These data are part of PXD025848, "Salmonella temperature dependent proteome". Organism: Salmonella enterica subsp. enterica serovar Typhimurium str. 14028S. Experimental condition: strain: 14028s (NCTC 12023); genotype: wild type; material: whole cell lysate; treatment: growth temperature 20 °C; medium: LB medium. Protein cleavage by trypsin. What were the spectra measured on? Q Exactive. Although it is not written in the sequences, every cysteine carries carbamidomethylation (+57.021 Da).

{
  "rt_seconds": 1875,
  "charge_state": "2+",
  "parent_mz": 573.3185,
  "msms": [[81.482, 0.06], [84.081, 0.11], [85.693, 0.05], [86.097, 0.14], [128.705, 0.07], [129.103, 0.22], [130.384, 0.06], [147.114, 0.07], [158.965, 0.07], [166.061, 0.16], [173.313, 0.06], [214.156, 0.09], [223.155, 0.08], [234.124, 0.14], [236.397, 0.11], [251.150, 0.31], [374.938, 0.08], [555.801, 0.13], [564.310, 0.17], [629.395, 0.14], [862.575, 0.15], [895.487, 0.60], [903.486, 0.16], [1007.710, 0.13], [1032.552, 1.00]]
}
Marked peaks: 147.114 y1, 895.487 y8, 1032.552 y9, 251.150 b2, 129.103 y1-18, 223.155 a2, 564.310 precursor-18^2, 84.081 immonium K-17, 86.097 immonium L/I
First choice: IHGTADIYKK - 0.90
Formula: C52H84N14O15 | Calculated mass: 1144.6241 Da